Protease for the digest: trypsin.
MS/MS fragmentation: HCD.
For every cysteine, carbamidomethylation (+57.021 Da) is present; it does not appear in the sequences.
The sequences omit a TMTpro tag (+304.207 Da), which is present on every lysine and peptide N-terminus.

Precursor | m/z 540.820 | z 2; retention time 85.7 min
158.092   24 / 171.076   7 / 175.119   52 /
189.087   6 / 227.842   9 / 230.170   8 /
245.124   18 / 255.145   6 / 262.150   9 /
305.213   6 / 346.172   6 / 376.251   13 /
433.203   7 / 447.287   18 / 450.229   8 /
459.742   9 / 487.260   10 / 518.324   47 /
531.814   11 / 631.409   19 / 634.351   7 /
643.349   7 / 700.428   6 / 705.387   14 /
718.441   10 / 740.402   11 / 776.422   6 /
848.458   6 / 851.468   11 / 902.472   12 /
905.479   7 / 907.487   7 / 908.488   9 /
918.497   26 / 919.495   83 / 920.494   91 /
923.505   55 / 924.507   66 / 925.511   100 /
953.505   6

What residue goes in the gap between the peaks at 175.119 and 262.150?
The gap amounts to 87.031; the matching residue is serine (S) at residue mass 87.032.

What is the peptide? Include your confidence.
AAAISTSR (confident, 99%)

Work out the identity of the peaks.
158.092 = y(1)-NH3; 175.119 = y(1); 245.124 = y(2)-NH3; 262.150 = y(2); 305.213 = tag ion; 346.172 = y(3)-NH3; 376.251 = b(1); 433.203 = y(4)-NH3; 447.287 = b(2); 450.229 = y(4); 518.324 = b(3); 531.814 = precursor-H2O++; 631.409 = b(4); 634.351 = y(6); 700.428 = b(5)-H2O; 705.387 = y(7); 718.441 = b(5)

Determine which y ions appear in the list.
y1, y2, y4, y6 and y7.

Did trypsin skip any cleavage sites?
No missed cleavages.

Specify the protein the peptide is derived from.
Protein SDA1 homolog (SDAD1, Q9NVU7), residues 542 to 549.